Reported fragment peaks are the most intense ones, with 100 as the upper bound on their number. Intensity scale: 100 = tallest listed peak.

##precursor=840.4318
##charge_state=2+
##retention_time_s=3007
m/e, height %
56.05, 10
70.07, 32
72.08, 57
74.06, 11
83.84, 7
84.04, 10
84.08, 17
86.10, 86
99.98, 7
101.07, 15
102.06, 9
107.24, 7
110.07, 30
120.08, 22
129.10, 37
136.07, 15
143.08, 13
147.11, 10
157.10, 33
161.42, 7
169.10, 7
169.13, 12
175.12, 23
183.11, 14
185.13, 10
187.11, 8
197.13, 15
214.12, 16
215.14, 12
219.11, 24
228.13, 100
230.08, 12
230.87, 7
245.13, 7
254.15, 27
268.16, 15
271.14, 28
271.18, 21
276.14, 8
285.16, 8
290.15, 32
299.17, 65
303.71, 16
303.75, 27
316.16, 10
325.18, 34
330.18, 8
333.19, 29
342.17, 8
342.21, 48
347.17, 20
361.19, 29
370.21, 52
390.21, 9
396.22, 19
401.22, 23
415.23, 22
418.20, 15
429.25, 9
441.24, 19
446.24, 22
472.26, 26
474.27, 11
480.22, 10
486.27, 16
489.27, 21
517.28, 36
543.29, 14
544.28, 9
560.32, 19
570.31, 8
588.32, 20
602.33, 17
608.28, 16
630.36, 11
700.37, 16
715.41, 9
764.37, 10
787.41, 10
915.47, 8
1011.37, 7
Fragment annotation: 175.12 [y1 +R], 333.19 [y3 +GT], 480.22 [y4 +M(ox)], 608.28 [y5 +Q], 764.37 [y7 +GV], 157.10 [b2 +GV], 228.13 [b3 +A], 299.17 [b4 +A], 370.21 [b5 +A], 517.28 [b6 +F], 588.32 [b7 +A], 316.16 [y3-NH3], 544.28 [y5-CH4SO], 787.41 [y8-CH4SO], 915.47 [y10-CH4SO], 570.31 [b7-H2O], 129.10 [a2], 271.18 [a4], 342.21 [a5], 560.32 [a7], 214.12 [internal AAA], 285.16 [internal GVQ], 290.15 [internal AAF], 361.19 [internal AAAF], 72.08 [imm. V], 74.06 [imm. T], 84.04 [imm. Q-NH3], 86.10 [imm. L/I], 101.07 [imm. Q], 120.08 [imm. F]
Top hit: GVAAAFALGASGVQM(ox)GTR
Match probability: 99%
Modifications: oxidation on M15
Monoisotopic mass: 1678.8461 Da
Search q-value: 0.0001
Stretches of unproven order: G1-V2, L8-S11, G12-V13, G16-T17

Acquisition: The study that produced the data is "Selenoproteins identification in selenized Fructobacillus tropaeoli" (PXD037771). Species of origin: Fructobacillus tropaeoli. Cell-free extract separated by SEC (Superdex 200) with ICP-MS detection of Se; main peak collected, reduced (DTT), alkylated (iodoacetamide), trypsin digested on filter; nanoLC C18 90 min gradient, Q Exactive HF MS/MS. Experimental condition: strain: CRL 2034; material: cell-free extract; medium: MRSf; time: 24 h growth; extract: size-exclusion chromatography selenium peak fraction, trypsin digest. The peptides come from proteins digested with trypsin. Which instrument and fragmentation? Q Exactive HF and HCD.